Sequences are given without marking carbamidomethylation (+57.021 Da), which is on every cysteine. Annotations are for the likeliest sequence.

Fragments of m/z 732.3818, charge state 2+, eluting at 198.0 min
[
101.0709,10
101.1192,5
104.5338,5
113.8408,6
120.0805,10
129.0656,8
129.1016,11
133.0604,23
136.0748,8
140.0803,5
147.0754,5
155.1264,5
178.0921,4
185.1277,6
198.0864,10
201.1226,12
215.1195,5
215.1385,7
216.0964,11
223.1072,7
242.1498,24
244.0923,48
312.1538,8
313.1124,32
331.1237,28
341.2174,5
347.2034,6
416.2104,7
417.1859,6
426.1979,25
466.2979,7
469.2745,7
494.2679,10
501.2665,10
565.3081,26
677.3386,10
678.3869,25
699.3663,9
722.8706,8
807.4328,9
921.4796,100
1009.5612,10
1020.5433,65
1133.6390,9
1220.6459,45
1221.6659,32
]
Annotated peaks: 921.48 y8 | 1020.54 y9 | 244.09 b2 | 1220.65 y11 | 313.11 b3-H2O | 331.12 b3 | 565.31 y5 | 678.39 y6 | 426.20 b4-H2O | 201.12 internal SL | 216.10 a2 | 494.27 y4 | 120.08 immonium F | 101.07 immonium Q | 807.43 y7 | 1133.64 y10 | 347.20 y3 | 185.13 internal LA
Sequence: N[Deamidated]QSLVNELAFTAR, 70% or NQ[Deamidated]SLVNELAFTAR, 30%
Localization is not certain.
Source protein: Delta(3,5)-Delta(2,4)-dienoyl-CoA isomerase, mitochondrial (ECH1, Q13011) | Residues: 218-230

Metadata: The sample was prepared from Homo sapiens. Peptides were fragmented with HCD.